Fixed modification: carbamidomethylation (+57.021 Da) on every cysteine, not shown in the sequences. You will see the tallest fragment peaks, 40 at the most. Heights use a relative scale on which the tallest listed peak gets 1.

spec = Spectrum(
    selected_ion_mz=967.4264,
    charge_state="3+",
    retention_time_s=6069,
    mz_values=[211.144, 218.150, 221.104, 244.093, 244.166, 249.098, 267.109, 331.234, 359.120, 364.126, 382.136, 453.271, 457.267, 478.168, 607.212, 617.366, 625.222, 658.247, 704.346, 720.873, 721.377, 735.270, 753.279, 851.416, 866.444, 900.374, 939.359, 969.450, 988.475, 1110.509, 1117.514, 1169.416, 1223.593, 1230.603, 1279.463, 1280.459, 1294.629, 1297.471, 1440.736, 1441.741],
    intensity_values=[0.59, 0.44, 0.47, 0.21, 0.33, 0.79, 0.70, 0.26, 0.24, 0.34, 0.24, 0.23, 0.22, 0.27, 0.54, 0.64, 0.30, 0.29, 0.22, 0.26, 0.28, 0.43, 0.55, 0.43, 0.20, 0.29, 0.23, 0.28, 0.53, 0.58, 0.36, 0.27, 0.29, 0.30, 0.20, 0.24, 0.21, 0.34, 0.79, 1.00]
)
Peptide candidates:
- EHDNEQWDDQYPLLEHFEEDIAK: almost certain, 99%
Mods: none | Formula: C128H178N32O46 | Calculated monoisotopic mass: 2899.2573 Da | Mass error: +0.0 ppm | Share of listed intensity explained: 75% | Backbone bonds with an ion: 15 of 22 | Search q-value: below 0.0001 | Observed mass: 2899.257 Da
Fragment matches: PL internal = 211.144; y2 = 218.150; NE internal = 244.093; b2-H2O = 249.098; b2 = 267.109; y3 = 331.234; DNE internal = 359.120; b3-H2O = 364.126; b3 = 382.136; PLLE internal = 453.271; b4-H2O = 478.168; b5-H2O = 607.212; b5 = 625.222; y6 = 704.346; y12++ = 720.873; y12++ 13C = 721.377; b6-H2O = 735.270; b6 = 753.279; y7 = 851.416; b7 = 939.359; y8 = 988.475; y9 = 1117.514; b9 = 1169.416; y10 = 1230.603; b10-H2O = 1279.463; b10-H2O 13C = 1280.459; b10 = 1297.471; y12 = 1440.736; y12 13C = 1441.741

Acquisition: Sample species: Staphylococcus aureus. Conditions of this sample: strain: SA191REV (sequence type 239); material: cells; medium: LB. The peptides come from proteins digested with trypsin. The mass spectrometer was Q Exactive HF.